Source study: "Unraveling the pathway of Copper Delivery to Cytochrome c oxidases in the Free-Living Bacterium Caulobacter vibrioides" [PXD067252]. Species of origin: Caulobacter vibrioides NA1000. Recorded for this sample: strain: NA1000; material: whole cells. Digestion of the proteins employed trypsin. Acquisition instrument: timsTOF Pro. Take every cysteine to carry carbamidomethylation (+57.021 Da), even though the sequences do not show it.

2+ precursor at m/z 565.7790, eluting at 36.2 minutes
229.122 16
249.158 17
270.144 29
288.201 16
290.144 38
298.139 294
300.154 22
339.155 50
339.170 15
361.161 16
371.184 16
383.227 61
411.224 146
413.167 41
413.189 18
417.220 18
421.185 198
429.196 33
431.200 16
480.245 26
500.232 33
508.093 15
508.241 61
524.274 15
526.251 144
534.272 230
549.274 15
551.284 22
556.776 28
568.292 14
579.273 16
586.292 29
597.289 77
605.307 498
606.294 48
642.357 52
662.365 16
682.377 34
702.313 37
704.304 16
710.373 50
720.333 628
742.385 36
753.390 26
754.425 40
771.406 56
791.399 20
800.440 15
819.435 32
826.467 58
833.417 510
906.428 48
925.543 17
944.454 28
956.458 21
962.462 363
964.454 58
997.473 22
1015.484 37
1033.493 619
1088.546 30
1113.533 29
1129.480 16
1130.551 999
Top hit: PAELDALMDR
Est. probability: 0.99
Modified residues: none
Monoisotopic mass: 1129.5438 Da
Error: -0.3 ppm
Bond coverage: 8 of 9
Neutral mass: 1129.543 Da
Stretches of unproven order: D9-R10
Assignments:
mz,ion
1130.55,precursor
720.33,y6
1033.49,y9
833.42,y7
605.31,y5
962.46,y8
298.14,b3
534.27,y4
421.19,y3
411.22,b4
526.25,b5
597.29,b6
383.23,a4
508.24,b5-H2O
710.37,b7
290.14,y2
1015.48,y9-H2O
682.38,a7
429.20,AELD internal
270.14,a3
556.78,precursor-H2O++
944.45,y8-H2O
300.15,LDA internal
417.22,y7++
579.27,b6-H2O